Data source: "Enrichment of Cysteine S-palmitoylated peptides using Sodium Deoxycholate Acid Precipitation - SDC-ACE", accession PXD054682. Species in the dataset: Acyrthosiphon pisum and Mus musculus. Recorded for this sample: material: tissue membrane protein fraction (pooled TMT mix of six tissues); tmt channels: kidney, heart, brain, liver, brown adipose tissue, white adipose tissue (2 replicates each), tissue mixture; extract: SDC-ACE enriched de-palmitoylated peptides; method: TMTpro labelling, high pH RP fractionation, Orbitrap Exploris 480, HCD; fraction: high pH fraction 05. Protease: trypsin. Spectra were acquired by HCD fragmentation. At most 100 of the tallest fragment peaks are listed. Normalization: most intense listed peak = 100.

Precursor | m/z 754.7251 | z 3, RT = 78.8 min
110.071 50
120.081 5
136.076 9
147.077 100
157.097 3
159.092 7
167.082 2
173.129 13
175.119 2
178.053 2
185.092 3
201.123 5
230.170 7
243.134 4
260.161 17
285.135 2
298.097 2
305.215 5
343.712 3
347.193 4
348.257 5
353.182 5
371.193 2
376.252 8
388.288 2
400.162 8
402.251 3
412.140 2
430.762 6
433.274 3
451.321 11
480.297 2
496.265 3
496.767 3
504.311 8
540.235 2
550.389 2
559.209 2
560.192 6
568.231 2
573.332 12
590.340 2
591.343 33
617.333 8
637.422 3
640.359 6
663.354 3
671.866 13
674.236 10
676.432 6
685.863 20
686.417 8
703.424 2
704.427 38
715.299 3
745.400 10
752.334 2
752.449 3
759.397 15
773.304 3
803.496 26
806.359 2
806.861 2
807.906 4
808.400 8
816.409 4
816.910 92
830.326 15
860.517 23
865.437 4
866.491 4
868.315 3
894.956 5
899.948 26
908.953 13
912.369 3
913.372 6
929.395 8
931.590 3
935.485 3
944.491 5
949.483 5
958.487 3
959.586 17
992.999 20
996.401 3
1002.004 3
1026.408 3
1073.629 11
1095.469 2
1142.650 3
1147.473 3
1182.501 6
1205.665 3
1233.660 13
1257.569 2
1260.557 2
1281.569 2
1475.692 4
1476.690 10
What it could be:
  [TMTpro]-AGASIVGVNC[Carbamidomethyl]HFDPSVSLQ (very high, 99%)
Molecular formula: C92[13C]7H157N25[15N]2O31S | Monoisotopic mass: 2261.1435 Da | Precursor error: +4.4 ppm | Explained intensity: 74% | Bond coverage: 18 of 18 | Protein's organism: Mus musculus | Observed mass: 2261.153 Da | Termini: one end was not made by the enzyme | Stretches of unproven order: none
Fragment assignments:
imm(H)	110.071
imm(F)	120.081
y1	147.077
int(VG)	157.097
int(PS-H2O)	167.082
int(SI-CO)	173.129
int(PS)	185.092
int(SI)	201.123
y2-NH3	243.134
y2	260.161
int(HF)	285.135
int(C[Carbamidomethyl]H)	298.097
cleaved tag	305.215
y3	347.193
a1	348.257
int(PSVS)	371.193
b1	376.252
int(HFD)	400.162
int(NC[Carbamidomethyl]H)	412.140
b2	433.274
b3	504.311
int(NC[Carbamidomethyl]HF)	559.209
int(C[Carbamidomethyl]HFD)	560.192
b4-H2O	573.332
b4	591.343
a5	676.432
b11²⁺	685.863
b5-H2O	686.417
b5	704.427
b12²⁺	759.397
b6	803.496
b13-H2O²⁺	807.906
b13-NH3²⁺	808.400
b13²⁺	816.910
b7	860.517
b14²⁺	865.437
b15-H2O²⁺	899.948
b15²⁺	908.953
a8	931.590
b16-H2O²⁺	949.483
b16²⁺	958.487
b8	959.586
b17-H2O²⁺	992.999
b17²⁺	1002.004
b9	1073.629
a10	1205.665
b10	1233.660